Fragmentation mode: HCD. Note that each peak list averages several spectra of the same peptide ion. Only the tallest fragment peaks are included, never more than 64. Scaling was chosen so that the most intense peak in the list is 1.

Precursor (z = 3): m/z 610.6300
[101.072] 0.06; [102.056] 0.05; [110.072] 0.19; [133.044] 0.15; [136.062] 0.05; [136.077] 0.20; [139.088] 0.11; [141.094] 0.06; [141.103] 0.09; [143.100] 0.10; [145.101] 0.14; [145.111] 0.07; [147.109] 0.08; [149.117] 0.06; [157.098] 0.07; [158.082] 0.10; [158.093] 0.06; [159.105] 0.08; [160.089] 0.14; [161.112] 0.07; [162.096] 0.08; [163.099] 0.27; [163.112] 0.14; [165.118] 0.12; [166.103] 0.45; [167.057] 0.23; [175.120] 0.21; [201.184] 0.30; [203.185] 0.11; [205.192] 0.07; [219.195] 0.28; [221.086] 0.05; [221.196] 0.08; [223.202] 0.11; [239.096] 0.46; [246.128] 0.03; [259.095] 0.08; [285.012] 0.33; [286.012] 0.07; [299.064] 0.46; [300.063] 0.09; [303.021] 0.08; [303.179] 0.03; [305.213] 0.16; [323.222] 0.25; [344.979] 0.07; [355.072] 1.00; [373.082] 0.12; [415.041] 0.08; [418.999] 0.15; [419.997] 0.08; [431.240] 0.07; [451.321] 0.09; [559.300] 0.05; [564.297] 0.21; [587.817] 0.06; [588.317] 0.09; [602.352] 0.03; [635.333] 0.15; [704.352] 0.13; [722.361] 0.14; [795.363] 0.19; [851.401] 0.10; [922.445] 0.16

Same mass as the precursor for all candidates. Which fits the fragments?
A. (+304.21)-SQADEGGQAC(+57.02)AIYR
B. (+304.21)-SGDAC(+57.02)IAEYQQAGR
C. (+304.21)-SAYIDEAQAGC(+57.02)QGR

(B)

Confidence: 99%
Peak assignments:
101.072 imm Q
102.056 imm E
133.044 imm C(cam)
136.077 imm Y
158.093 y1-NH3
175.120 y1
303.179 y3
305.213 cleaved tag
431.240 y4
559.300 y5
564.297 b3
635.333 b4
722.361 y6
795.363 b5
851.401 y7
922.445 y8